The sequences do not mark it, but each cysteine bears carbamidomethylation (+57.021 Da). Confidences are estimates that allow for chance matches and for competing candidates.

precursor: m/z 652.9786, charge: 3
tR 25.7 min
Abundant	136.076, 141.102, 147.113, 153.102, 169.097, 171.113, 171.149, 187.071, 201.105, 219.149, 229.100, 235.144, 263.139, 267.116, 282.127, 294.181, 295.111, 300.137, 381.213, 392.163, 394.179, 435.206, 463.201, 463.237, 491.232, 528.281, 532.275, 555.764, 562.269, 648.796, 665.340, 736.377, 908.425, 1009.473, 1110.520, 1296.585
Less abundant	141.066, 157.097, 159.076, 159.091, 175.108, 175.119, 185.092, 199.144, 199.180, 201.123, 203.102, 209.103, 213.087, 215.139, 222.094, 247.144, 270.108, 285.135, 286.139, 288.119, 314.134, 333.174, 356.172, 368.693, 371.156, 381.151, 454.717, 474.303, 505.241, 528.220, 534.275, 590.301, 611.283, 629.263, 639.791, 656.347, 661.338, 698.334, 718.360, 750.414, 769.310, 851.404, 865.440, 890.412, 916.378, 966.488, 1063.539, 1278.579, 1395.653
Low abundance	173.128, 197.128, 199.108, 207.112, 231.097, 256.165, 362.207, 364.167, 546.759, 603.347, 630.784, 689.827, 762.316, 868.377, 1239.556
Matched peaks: 136.076 is Imm-Y; 141.066 is internal TG-18; 141.102 is a2; 147.113 is y1; 157.097 is internal VG; 159.076 is internal TG; 169.097 is b2; 171.149 is internal VV-28; 175.108 is internal TT-28; 185.092 is internal TT-18; 187.071 is internal GE; 199.144 is internal VV; 201.105 is internal PM-28; 203.102 is internal TT; 209.103 is internal AH; 213.087 is internal ET-18; 229.100 is internal PM; 231.097 is internal ET; 235.144 is internal YV-28; 256.165 is internal VVG; 263.139 is internal YV; 267.116 is internal MY-28; 270.108 is internal GET-18; 282.127 is b3-18; 285.135 is internal HF; 286.139 is internal VGE; 288.119 is internal GET; 294.181 is y2; 295.111 is internal MY; 300.137 is b3; 333.174 is y5^2+; 356.172 is internal AHF; 362.207 is internal YVV; 368.693 is y6^2+; 381.151 is internal GDAH; 381.213 is y3; 392.163 is internal PMY; 394.179 is internal MYV; 435.206 is a4; 454.717 is y8^2+; 463.201 is b4; 491.232 is internal PMYV; 505.241 is y9^2+; 528.281 is y4; 534.275 is a5; 546.759 is y10-18^2+; 555.764 is y10^2+; 562.269 is b5; 590.301 is internal PMYVV; 611.283 is y11-18^2+; 639.791 is y12-18^2+; 648.796 is y12^2+; 661.338 is b6; 665.340 is y5; 698.334 is y13^2+; 718.360 is b7; 736.377 is y6; 851.404 is y7; 890.412 is y8-18; 908.425 is y8; 1009.473 is y9; 1110.520 is y10; 1239.556 is y11; 1278.579 is y12-18; 1296.585 is y12; 1395.653 is y13
ID: APMYVVGETTGDAHFSFK
Chance of being right: 99%
Modifications: none | Formula: C89H129N21O27S | Error: +2.7 ppm | Backbone bonds with an ion: 16 of 17

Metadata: The enzyme used for digestion was trypsin. Note that the data were acquired on Q Exactive with HCD fragmentation.